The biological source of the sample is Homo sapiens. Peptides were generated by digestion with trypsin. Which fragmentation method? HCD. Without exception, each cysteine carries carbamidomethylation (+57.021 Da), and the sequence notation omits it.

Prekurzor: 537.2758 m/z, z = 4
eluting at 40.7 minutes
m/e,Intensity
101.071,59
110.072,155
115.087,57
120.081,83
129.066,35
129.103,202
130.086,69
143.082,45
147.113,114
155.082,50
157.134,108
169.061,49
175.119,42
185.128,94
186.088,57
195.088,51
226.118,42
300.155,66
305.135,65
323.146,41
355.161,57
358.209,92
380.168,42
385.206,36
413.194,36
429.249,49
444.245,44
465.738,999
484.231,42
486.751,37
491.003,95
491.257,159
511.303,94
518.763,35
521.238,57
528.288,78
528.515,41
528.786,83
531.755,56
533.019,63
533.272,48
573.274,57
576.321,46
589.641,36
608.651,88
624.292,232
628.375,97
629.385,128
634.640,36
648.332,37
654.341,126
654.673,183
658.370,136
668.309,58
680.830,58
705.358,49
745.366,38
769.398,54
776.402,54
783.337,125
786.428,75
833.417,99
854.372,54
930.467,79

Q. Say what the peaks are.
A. 147.113 = y1 +K | 511.303 = y4 +HQV | 658.370 = y5 +F | 786.428 = y6 +Q | 589.641 = y15^3+ | 608.651 = y16^3+ +G | 654.341 = y17^3+ +H | 491.003 = y17^4+ | 186.088 = b2 +GQ | 323.146 = b3 +H | 380.168 = b4 +G | 624.292 = b12^2+ | 680.830 = b13^2+ +I | 129.103 = y1-18 | 130.086 = y1-17 | 769.398 = y6-17 | 385.206 = y6-17^2+ | 169.061 = b2-17 | 305.135 = b3-18 | 533.019 = p-17^4+ | 226.118 = int(GPA) | 355.161 = int(GPAE) | 413.194 = int(QFH) | 101.071 = imm Q | 110.072 = imm H | 120.081 = imm F | 491.257 = y17^4+ M+1 | 533.272 = p-17^4+ M+1 | 654.673 = y17^3+ M+1

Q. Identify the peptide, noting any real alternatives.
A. GQHGPAERTPSEIQFHQVK
Estimated probability: 99%